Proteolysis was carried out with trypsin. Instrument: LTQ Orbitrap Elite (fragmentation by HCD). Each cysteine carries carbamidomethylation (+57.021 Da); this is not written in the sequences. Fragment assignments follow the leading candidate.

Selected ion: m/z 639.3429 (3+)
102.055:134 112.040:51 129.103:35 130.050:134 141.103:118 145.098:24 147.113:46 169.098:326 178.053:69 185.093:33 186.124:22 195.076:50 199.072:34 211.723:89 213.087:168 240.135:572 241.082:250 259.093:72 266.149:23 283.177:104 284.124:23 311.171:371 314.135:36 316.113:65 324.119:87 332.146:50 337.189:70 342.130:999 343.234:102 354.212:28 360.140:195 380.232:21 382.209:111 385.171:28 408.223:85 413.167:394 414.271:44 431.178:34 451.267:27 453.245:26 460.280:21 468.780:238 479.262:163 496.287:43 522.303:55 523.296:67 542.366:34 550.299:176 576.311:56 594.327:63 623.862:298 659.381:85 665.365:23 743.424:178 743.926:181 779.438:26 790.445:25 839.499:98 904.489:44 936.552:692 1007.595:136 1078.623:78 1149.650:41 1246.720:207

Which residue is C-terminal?
Residue: lysine (K).

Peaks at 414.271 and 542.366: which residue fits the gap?
For a gap of 128.095, the match is lysine (K), with residue mass 128.095.

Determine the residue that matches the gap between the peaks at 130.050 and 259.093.
For a gap of 129.043, the match is glutamate (E), with residue mass 129.043.

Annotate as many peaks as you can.
  147.113 y1 +K
  343.234 y3 +PV
  414.271 y4 +A
  542.366 y5 +K
  839.499 y8 +PAE
  936.552 y9 +P
  468.780 y9(2+)
  1007.595 y10 +A
  1078.623 y11 +A
  1246.720 y13 +PA
  623.862 y13(2+)
  659.381 y14(2+) +A
  743.424 y16(2+) +PA
  130.050 b1 +(+42.01)-S
  259.093 b2 +E
  360.140 b3 +T
  431.178 b4 +A
  129.103 y1-H2O
  241.082 b2-H2O
  342.130 b3-H2O
  413.167 b4-H2O
  102.055 a1
  332.146 a3
  141.103 int(AP-CO)
  169.098 int(AP)
  240.135 int(APA)
  266.149 int(APP)
  311.171 int(APAA)
  337.189 int(PAAP)
  408.223 int(PAAPA)
  479.262 int(PAAPAA)
  594.327 int(PPAEKA)
  743.926 y16(2+) isotope

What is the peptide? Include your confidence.
  (+42.01)-SETAPAAPAAAPPAEKAPVK, probability 0.99

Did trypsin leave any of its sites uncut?
1, after K16.

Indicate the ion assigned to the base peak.
The annotation at m/z 342.130 is b3-H2O, which stands for the first 3 residues (SET), charge 1+ after loss of water.

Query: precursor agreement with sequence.
Error +0.9 ppm vs. calculated m/z 639.3423.